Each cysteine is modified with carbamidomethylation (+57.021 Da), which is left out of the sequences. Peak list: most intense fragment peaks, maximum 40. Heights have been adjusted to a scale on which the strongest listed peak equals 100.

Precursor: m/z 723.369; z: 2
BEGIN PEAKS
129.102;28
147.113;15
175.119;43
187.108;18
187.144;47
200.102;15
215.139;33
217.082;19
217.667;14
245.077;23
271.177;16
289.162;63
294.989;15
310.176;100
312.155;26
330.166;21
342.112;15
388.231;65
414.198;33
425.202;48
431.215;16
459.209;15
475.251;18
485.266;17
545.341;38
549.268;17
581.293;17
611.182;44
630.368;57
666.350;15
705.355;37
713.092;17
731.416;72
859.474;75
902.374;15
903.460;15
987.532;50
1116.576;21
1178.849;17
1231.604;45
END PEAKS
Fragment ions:
y6	859.474
y5	731.416
y3	388.231
y2	289.162
y4	630.368
y7	987.532
a2	187.144
y9	1231.604
y1	175.119
b2	215.139
b3-H2O	312.155
internal DE	245.077
b3	330.166
y8	1116.576
internal TD	217.082
y7-H2O++	485.266
a4	431.215
b4	459.209
Proposed peptide: LTDEQQTK(gg)VNR (near certain, 99%)
Mods: a diglycine remnant of ubiquitin on K8
From protein: Pinin/SDK/MemA protein (A0A0F7SIL7)
Location: 231-241
Protein's organism: Phaffia rhodozyma
Observed mass: 1444.723 Da

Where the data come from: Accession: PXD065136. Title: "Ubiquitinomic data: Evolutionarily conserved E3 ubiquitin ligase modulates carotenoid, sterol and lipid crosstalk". The biological material was derived from Phaffia rhodozyma. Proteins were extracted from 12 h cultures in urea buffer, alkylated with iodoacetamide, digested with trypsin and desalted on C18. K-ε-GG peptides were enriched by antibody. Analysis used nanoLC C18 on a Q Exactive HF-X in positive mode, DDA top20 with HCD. Sample details: strain: CBS 6938; genotype: wild type; material: cells; time: 12 h culture; extract: K-ε-GG ubiquitin remnant peptide enrichment. Enzyme used for proteolysis: trypsin. Instrument = Q Exactive HF-X; fragmentation = HCD.